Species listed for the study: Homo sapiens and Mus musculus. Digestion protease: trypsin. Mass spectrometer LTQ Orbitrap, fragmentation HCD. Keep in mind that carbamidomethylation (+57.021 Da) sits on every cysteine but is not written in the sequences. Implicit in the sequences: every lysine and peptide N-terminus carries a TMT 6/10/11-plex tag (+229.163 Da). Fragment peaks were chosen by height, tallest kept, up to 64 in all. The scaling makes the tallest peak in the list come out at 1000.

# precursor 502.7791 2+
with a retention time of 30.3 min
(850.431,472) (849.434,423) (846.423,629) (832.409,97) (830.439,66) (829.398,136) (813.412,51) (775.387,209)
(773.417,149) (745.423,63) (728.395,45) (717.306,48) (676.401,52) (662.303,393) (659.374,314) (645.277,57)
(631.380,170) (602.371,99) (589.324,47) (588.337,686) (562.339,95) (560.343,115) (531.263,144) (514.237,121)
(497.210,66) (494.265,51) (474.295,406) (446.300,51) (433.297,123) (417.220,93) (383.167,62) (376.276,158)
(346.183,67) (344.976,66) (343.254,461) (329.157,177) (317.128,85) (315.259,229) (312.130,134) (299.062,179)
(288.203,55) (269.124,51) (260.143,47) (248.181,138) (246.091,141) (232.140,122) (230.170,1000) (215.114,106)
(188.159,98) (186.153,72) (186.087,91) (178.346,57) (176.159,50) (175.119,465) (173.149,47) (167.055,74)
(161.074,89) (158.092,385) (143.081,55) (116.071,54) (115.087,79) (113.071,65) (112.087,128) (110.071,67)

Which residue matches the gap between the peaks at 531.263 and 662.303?
With a residue mass of 131.040, methionine (M) matches the gap of 131.040.

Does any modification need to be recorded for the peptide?
No modifications to list.

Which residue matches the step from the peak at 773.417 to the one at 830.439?
Gap: 57.022 | Match: glycine (G) | Residue mass: 57.021

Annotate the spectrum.
* 230.170 = whole tag
* 588.337 = b3+
* 175.119 = y1+
* 343.254 = b1+
* 474.295 = b2+
* 662.303 = y6+
* 158.092 = y1-NH3+
* 659.374 = b4+
* 315.259 = a1+
* 329.157 = y3-NH3+
* 631.380 = a4+
* 773.417 = b5+
* 531.263 = y5+
* 246.091 = int MN
* 112.087 = immonium R-NH3
* 232.140 = y2+
* 514.237 = y5-NH3+
* 560.343 = a3+
* 215.114 = y2-NH3+
* 417.220 = y4+
* 186.087 = int NA
* 317.128 = int MNA
* 346.183 = y3+
* 830.439 = b6+
* 745.423 = a5+
* 645.277 = y6-NH3+
* 813.412 = b6-NH3+
* 446.300 = a2+
* 494.265 = parent-NH3++

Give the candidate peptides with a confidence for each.
LMNANGR
Confidence in the match: firm, 99%

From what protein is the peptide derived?
Peptidyl-tRNA hydrolase (PTRH1, Q86Y79, Homo sapiens), residues 94 to 100.

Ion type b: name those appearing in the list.
b1, b2, b3, b4, b5 and b6.